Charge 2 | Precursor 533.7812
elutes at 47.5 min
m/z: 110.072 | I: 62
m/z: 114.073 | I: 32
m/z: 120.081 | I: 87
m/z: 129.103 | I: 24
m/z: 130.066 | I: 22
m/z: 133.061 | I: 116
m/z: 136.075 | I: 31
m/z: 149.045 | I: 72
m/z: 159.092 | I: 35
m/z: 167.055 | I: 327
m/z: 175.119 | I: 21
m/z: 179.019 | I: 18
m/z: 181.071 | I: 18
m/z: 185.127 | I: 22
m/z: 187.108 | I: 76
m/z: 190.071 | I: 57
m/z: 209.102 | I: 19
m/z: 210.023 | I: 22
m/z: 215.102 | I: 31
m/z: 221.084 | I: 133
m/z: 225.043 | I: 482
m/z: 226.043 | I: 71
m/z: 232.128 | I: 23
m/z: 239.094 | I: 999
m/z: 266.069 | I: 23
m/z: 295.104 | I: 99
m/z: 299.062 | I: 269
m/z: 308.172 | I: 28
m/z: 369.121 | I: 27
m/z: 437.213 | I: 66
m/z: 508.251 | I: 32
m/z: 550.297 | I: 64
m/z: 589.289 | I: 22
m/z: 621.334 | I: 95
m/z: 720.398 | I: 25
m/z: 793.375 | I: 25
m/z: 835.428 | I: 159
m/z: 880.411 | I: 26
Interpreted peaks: y2 +GG 133.06 | y3 +V 232.13 | b3 +LGH 308.17 | b4 +E 437.21 | b5 +I 550.30 | b6 +A 621.33 | b7 +V 720.40 | b8 +D 835.43 | immonium H 110.07
Peptide call: LGHEIAVDVGG
Confidence: high
Molecular formula: C46H75N13O16 | Calculated monoisotopic mass: 1065.5455 Da | Precursor mass error: +2.2 ppm | Share of listed intensity explained: 17% | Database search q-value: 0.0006

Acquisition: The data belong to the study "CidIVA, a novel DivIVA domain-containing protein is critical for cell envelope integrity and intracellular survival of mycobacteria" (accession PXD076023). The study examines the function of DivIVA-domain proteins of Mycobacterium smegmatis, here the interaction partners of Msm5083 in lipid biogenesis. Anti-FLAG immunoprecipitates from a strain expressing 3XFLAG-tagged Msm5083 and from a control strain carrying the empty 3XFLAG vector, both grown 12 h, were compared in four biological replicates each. Sample details: organism: Mycobacterium smegmatis; material: cell lysate immunoprecipitate; treatment: anti-FLAG pull-down; time: 12 h growth. Protease used: trypsin. Acquisition: HCD on orbitrap.